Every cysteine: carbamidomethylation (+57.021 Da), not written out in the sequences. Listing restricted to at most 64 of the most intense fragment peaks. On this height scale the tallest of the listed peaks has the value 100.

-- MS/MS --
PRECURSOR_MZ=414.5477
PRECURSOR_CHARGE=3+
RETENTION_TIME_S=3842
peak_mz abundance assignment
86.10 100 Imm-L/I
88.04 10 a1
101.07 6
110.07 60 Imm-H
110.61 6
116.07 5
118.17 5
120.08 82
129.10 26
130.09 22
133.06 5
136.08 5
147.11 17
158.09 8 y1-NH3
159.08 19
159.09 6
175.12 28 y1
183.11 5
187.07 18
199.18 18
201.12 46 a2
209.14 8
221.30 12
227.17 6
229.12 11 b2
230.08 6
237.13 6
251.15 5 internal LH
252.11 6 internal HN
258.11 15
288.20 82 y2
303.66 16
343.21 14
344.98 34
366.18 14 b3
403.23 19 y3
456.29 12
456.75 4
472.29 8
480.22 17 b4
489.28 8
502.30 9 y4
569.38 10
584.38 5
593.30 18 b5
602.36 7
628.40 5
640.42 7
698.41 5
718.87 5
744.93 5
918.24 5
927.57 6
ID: DLHNLM[Oxidation]VDLR [very strong, 99%]
Mods: oxidation on M6
Chemical formula: C52H88N16O17S
Monoisotopic mass: 1240.6234 Da
Precursor error: -1.7 ppm
Intensity explained: 49%
Backbone bonds with an ion: 8 of 9
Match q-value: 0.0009
Protein match: Mitochondrial potassium channel (CCDC51, Q96ER9)
Organism: Homo sapiens
Precursor neutral mass: 1240.621 Da
Order taken from the database: D1-L2

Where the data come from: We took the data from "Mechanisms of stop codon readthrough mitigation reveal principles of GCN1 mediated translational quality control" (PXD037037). Organisms in this study: Caenorhabditis elegans and Homo sapiens. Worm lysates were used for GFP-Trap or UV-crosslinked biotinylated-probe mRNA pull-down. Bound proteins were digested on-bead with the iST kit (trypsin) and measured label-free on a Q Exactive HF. Peptides were produced with trypsin as the protease. Setup: Q Exactive HF, HCD.